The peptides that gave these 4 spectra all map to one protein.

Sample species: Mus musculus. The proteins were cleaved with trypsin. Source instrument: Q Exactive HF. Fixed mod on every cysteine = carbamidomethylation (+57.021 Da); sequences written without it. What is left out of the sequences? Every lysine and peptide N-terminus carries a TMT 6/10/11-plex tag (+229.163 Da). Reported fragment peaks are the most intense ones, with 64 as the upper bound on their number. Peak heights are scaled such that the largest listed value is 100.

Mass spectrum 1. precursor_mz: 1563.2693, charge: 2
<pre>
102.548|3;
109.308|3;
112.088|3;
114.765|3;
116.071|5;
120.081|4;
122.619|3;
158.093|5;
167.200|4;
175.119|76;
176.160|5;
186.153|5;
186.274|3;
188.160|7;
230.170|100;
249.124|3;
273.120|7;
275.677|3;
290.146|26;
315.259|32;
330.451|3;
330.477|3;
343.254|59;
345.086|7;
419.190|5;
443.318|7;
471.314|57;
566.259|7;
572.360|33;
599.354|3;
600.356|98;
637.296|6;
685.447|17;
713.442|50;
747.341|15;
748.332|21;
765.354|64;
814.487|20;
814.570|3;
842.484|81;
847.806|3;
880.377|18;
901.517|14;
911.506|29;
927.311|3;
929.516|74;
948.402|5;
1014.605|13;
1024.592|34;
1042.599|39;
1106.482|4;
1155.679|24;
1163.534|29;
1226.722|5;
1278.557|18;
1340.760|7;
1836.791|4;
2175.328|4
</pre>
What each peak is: 112.088 immonium R-NH3, 120.081 immonium F, 158.093 y1-NH3, 175.119 y1, 230.170 intact tag, 273.120 y2-NH3, 290.146 y2, 315.259 a1, 343.254 b1, 419.190 y3, 443.318 a2, 471.314 b2, 566.259 y4, 572.360 a3, 600.356 b3, 637.296 y5, 685.447 a4, 713.442 b4, 747.341 y6-H2O, 748.332 y6-NH3, 765.354 y6, 814.487 a5, 842.484 b5, 880.377 y7, 901.517 a6, 911.506 b6-H2O, 929.516 b6, 1014.605 a7, 1024.592 b7-H2O, 1042.599 b7, 1155.679 b8, 1163.534 y10-CH4SO, 1226.722 b9, 1278.557 y11-CH4SO, 1340.760 b10
Sequences that fit:
#1 LQELESLIANLGTGDDM[+15.9949]VTDQAFEDR (very strong)

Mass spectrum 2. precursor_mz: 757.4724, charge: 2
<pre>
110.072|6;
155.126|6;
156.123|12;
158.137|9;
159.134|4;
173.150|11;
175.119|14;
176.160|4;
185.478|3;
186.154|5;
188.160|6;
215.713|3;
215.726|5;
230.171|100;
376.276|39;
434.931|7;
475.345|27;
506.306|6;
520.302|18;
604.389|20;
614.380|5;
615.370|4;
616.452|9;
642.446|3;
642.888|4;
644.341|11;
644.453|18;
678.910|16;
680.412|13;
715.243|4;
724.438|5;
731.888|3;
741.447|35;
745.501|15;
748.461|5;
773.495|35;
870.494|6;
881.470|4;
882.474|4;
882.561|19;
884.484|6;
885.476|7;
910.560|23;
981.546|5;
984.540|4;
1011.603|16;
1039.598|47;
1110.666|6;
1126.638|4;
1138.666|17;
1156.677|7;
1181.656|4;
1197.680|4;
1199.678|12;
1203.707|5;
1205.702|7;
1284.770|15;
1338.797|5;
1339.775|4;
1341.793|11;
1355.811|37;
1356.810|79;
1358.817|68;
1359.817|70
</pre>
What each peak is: 110.072 immonium H, 230.171 intact tag, 376.276 y1, 475.345 y2, 520.302 b5++, 604.389 y3, 614.380 y6++, 616.452 a2, 644.453 b2, 741.447 y4, 745.501 a3, 748.461 precursor-H2O++, 773.495 b3, 870.494 y5, 882.561 a4, 910.560 b4, 1011.603 a5, 1039.598 b5, 1110.666 a6, 1138.666 b6
Sequences that fit:
#1 GKEHEVK (very strong)

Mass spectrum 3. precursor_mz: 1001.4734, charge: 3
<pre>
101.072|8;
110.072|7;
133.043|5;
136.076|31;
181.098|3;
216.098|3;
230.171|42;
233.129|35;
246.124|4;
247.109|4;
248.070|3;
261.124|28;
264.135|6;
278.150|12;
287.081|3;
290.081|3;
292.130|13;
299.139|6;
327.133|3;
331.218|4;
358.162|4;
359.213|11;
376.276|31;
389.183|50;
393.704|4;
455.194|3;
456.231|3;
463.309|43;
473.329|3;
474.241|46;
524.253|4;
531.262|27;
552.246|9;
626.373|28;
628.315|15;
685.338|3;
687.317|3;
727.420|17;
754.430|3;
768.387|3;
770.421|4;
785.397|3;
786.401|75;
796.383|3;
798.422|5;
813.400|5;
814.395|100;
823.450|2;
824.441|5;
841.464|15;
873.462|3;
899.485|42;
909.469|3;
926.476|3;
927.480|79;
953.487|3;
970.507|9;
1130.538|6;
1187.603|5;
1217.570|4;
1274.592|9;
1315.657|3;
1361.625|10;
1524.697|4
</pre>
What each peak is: 101.072 immonium Q, 133.043 immonium C(cam), 136.076 immonium Y, 216.098 int(NT), 230.171 intact tag, 233.129 int(PY-CO), 248.070 int(SC), 261.124 int(PY), 264.135 int(YQ-CO), 290.081 int(CE), 292.130 int(YQ), 299.139 int(YY-CO), 327.133 int(YY), 331.218 a1, 359.213 b1, 376.276 y1, 389.183 int(PYQ), 455.194 int(YQY), 456.231 b2-H2O, 463.309 y2, 474.241 b2, 531.262 b3, 552.246 int(PYQY), 626.373 y3, 628.315 b4, 727.420 y4, 785.397 int(PWIPYQ), 786.401 a5, 796.383 b5-H2O, 814.395 b5, 823.450 y5-H2O, 824.441 y5-NH3, 841.464 y5, 899.485 a6, 909.469 b6-H2O, 927.480 b6, 953.487 y6-NH3, 970.507 y6, 1130.538 y7, 1187.603 b8, 1217.570 y8, 1274.592 y9, 1315.657 b9, 1361.625 y10, 1524.697 y11
Sequences that fit:
#1 EDGPWIPYQYYSGSCENTYSK (very strong)

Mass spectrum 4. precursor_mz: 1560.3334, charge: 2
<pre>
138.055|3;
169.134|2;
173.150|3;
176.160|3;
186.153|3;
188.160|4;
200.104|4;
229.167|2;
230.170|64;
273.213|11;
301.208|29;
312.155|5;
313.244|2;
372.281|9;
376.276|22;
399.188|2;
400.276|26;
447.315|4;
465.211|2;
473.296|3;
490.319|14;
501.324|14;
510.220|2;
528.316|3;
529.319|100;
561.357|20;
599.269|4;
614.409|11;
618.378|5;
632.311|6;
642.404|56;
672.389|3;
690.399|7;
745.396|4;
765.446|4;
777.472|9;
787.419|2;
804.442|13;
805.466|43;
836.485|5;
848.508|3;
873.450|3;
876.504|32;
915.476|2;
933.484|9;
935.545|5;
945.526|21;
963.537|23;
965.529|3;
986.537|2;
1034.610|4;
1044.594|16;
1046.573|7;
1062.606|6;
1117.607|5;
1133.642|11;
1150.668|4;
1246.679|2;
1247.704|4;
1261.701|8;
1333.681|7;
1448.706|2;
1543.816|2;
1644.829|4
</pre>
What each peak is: 200.104 int(AQ), 230.170 intact tag, 273.213 a1, 301.208 b1, 312.155 int(PVD), 372.281 a2, 376.276 y1, 399.188 int(PVDS), 400.276 b2, 473.296 y2-NH3, 490.319 y2, 501.324 a3, 529.319 b3, 561.357 y3, 599.269 int(PVDSEA), 614.409 a4, 642.404 b4, 672.389 y4-H2O, 690.399 y4, 777.472 a5, 787.419 y5-NH3, 804.442 y5, 805.466 b5, 848.508 a6, 873.450 y14++, 876.504 b6, 915.476 y6-H2O, 933.484 y6, 935.545 a7, 945.526 b7-H2O, 963.537 b7, 1034.610 a8, 1044.594 b8-H2O, 1046.573 y7, 1062.606 b8, 1117.607 y8, 1133.642 b9, 1261.701 b10, 1333.681 y10, 1448.706 y11, 1644.829 y13
Sequences that fit:
#1 AVEIYASVAQLTPVDSEALENEANK (very strong)

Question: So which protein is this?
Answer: Laminin subunit gamma-1 (Lamc1, P02468).